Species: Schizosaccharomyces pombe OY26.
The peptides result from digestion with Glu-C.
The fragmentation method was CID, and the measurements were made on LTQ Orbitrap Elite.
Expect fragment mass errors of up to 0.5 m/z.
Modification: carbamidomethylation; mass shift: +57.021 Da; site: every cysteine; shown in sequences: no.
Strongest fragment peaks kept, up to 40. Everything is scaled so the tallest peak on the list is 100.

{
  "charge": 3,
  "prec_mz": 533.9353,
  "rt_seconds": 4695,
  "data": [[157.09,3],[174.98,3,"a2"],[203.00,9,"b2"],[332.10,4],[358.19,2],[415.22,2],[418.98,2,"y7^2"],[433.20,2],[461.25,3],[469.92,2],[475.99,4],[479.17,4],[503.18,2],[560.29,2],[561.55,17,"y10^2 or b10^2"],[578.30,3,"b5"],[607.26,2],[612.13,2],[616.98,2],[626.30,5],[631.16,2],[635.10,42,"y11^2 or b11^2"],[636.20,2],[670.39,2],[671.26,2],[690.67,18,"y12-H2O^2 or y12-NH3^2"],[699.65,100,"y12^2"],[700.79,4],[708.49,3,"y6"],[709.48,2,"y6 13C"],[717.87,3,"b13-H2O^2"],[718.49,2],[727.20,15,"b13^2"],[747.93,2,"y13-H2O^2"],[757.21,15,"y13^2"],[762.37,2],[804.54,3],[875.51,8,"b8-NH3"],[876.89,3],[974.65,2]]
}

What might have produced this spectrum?
SDEFVADKTKFALE, almost certain, 99%

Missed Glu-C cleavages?
The peptide has 1, after E3.

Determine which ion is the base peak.
Peak at m/z 699.65, assigned y12^2: the last 12 residues (EFVADKTKFALE), charge 2+.